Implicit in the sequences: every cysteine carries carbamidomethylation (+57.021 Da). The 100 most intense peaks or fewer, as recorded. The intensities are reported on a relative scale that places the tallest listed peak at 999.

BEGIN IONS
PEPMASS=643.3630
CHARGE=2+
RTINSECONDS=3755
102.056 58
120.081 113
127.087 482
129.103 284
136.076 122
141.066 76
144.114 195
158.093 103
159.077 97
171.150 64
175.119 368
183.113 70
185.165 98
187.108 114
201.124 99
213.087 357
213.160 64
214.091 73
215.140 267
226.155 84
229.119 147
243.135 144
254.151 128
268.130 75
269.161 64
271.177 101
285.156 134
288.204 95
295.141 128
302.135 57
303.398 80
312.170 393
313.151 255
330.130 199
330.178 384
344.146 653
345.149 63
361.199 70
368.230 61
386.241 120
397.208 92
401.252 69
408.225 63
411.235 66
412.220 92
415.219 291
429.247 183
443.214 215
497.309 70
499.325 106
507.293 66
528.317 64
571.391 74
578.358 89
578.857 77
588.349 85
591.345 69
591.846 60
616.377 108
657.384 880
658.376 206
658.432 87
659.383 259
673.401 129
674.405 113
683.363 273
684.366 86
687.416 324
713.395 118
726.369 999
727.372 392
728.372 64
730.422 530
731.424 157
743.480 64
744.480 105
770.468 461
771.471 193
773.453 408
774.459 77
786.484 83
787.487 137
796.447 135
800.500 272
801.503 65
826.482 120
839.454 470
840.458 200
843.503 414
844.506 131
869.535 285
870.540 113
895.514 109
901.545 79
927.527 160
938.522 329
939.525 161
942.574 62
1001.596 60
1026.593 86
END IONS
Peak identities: [(175.119, "y1 +R"), (288.204, "y2 +L"), (588.349, "y4 +EK[Carbamyl]"), (659.383, "y5 +A"), (730.422, "y6 +A"), (843.503, "y7 +I"), (942.574, "y8 +V"), (229.119, "b2 +ID"), (344.146, "b3 +D"), (443.214, "b4 +V"), (158.093, "y1-NH3"), (271.177, "y2-NH3"), (713.395, "y6-NH3"), (826.482, "y7-NH3"), (201.124, "a2"), (415.219, "a4"), (330.130, "DDV internal"), (102.056, "imm(E)"), (345.149, "b3 isotope"), (731.424, "y6 isotope"), (844.506, "y7 isotope")]
Call: IDDVIAAEK[Carbamyl]LR (fairly high)
Chemical formula: C55H96N16O19 | Matched intensity: 24% | Bond coverage: 8 of 10 | Observed mass: 1284.711 Da | Order not shown by the fragments: I1-D2, E8-K9

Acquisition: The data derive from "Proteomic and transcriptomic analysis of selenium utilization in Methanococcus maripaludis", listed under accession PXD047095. Sample origin: Methanococcus maripaludis. The study asks which genes and proteins of the methanogenic archaeon Methanococcus maripaludis respond to selenium supply. Five replicate cultures grown with selenite (culture 0) were serially passaged eight times in selenium-free medium (cultures 1 to 8), and the proteome and transcriptome of selenium-adequate and selenium-depleted cells were compared. Selenium sources and putative transporter mutants were further tested with a reporter strain. Experimental condition: strain: JJ (DSM 2067); genome: CP026606; material: cells; medium: McSe medium. Proteolytic enzyme: trypsin. Tandem mass spectra were obtained on Q Exactive by means of HCD fragmentation.